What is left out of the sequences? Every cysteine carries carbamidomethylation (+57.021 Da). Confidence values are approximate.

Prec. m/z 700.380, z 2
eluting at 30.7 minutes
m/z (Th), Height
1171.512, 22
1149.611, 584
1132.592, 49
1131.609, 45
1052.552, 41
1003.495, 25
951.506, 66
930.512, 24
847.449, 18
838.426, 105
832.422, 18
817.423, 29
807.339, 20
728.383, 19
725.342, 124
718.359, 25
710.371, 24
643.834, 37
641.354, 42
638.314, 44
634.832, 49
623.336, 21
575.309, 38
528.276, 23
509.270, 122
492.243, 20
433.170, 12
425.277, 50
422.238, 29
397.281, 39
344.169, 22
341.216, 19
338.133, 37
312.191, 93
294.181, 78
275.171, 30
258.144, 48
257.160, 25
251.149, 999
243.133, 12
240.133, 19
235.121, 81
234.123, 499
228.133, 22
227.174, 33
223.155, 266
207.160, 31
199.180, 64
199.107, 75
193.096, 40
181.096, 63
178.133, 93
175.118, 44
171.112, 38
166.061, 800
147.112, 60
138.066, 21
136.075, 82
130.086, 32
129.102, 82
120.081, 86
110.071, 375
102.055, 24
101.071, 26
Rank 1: IHPTIISESFQK
Assignment confidence: 99%
Competing matches: n/a
Protein's organism: Homo sapiens; Neutral mass: 1398.745 Da; Order taken from the database: none
What each peak is: 147.112 is y1; 275.171 is y2; 422.238 is y3; 509.270 is y4; 638.314 is y5; 725.342 is y6; 838.426 is y7; 951.506 is y8; 1052.552 is y9; 1149.611 is y10; 575.309 is y10++; 643.834 is y11++; 251.149 is b2; 129.102 is y1-H2O; 130.086 is y1-NH3; 257.160 is y2-H2O; 258.144 is y2-NH3; 492.243 is y4-NH3; 1131.609 is y10-H2O; 1132.592 is y10-NH3; 634.832 is y11-H2O++; 223.155 is a2; 171.112 is internal PT-CO; 181.096 is internal PT-H2O; 199.107 is internal PT; 199.180 is internal II-CO; 227.174 is internal II; 294.181 is internal PTI-H2O; 312.191 is internal PTI; 425.277 is internal PTII; 101.071 is Q immonium; 102.055 is E immonium; 110.071 is H immonium; 120.081 is F immonium

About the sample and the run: The sample was taken from Homo sapiens. Sample details: run type: fraction series; strain: MHCC97H; material: cells; health: hepatocellular carcinoma; method: Q Exactive, data-dependent LC-MS/MS. The technique used to fragment the peptides was HCD.